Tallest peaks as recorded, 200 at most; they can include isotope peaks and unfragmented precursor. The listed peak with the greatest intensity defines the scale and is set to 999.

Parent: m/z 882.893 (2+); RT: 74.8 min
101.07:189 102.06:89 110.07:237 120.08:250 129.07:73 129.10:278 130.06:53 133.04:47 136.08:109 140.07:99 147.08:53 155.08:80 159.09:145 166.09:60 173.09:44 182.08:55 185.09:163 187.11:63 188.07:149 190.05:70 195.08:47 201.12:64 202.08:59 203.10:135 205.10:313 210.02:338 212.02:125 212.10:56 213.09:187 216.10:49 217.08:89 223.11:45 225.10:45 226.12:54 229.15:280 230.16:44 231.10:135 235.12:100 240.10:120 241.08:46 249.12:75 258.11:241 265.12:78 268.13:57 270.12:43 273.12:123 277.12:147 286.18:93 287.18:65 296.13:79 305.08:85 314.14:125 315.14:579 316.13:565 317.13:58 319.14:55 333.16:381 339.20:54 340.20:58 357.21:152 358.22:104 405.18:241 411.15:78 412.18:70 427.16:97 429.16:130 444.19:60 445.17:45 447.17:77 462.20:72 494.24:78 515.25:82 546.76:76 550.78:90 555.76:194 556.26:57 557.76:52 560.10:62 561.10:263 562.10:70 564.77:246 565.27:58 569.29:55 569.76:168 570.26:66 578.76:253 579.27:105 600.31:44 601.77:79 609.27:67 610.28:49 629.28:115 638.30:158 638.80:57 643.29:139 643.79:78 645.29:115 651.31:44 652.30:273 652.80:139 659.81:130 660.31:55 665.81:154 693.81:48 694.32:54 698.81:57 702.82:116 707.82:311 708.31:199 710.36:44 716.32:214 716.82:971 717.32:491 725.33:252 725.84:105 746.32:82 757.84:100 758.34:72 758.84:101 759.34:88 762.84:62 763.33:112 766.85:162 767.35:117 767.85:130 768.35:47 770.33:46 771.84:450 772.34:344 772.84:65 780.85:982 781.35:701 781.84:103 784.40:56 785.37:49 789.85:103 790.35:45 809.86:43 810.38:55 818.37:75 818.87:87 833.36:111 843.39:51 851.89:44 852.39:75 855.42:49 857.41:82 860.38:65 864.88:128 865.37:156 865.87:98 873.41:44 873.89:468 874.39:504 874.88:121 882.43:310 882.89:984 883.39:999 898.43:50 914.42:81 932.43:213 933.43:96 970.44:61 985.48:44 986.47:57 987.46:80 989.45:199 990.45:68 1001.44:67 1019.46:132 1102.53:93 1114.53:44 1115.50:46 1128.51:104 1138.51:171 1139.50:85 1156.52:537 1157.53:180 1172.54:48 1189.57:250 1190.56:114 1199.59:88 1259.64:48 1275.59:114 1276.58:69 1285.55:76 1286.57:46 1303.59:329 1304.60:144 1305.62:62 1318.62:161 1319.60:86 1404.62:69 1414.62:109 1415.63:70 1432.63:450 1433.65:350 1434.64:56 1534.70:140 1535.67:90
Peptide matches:
  ETTDESLRSHFEQW (prob. 99%)
Modified residues: none
Elemental formula: C76H109N21O28
Explained intensity: 62%
Bond coverage: 12 of 13
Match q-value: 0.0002
Measured neutral mass: 1763.771 Da
Order not shown by the fragments: T3-D4
Peak assignments: immonium Q = 101.07, a(1) = 102.06, immonium H = 110.07, immonium F = 120.08, immonium W = 159.09, internal SL = 201.12, a(2) = 203.10, y(1) = 205.10, b(2)-H2O = 213.09, internal TD = 217.08, internal SH = 225.10, b(2) = 231.10, internal EQ-H2O = 240.10, internal FE-CO = 249.12, internal EQ = 258.11, internal FE = 277.12, b(3)-H2O = 314.14, y(2)-H2O = 315.14, y(2)-NH3 = 316.13, y(2)-NH3 13C = 317.13, y(2) = 333.16, internal FEQ = 405.18, b(4)-H2O = 429.16, y(3)-H2O = 444.19, y(3)-NH3 = 445.17, b(4) = 447.17, y(3) = 462.20, b(10)-H2O++ = 569.76, b(10)-H2O++ 13C = 570.26, b(10)++ = 578.76, b(10)++ 13C = 579.27, y(4) = 609.27, y(4) 13C = 610.28, b(11)-H2O++ = 643.29, b(11)-H2O++ 13C = 643.79, b(11)++ = 652.30, b(11)++ 13C = 652.80, y(10)++ = 659.81, y(10)++ 13C = 660.31, b(12)-H2O++ = 707.82, b(12)-H2O++ 13C = 708.31, b(12)++ = 716.82, b(12)++ 13C = 717.32, y(5) = 746.32, y(12)-H2O++ = 758.84, b(13)-H2O++ = 771.84, b(13)-H2O++ 13C = 772.34, b(13)-H2O++ 13C2 = 772.84, b(13)++ = 780.85, b(13)++ 13C = 781.35, y(13)-NH3++ = 809.86, y(13)++ = 818.37, y(6) = 833.36, precursor-H2O++ = 873.89, precursor-H2O++ 13C = 874.39, precursor++ = 882.89, precursor++ 13C = 883.39, b(8)-H2O = 914.42, b(8) = 932.43, b(8) 13C = 933.43, y(7) = 989.45, y(7) 13C = 990.45, b(9)-H2O = 1001.44, b(9) = 1019.46, y(8) = 1102.53, b(10)-H2O = 1138.51, b(10) = 1156.52, b(10) 13C = 1157.53, y(9)-NH3 = 1172.54, y(9) = 1189.57, a(11) = 1275.59, b(11) = 1303.59, b(11) 13C = 1304.60, y(10) = 1318.62, b(12)-H2O = 1414.62, b(12)-H2O 13C = 1415.63, b(12) = 1432.63, b(12) 13C = 1433.65, y(12) = 1534.70

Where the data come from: The biological material was derived from Homo sapiens. Experimental condition: material: prefrontal cortex, sarkosyl-insoluble filament extract; clinical group: FTLD-TDP type C; extract: sarkosyl-insoluble, chymotrypsin digest; fraction: 2. Peptides were produced with chymotrypsin as the protease. How were the spectra acquired? On Q Exactive Plus, using HCD.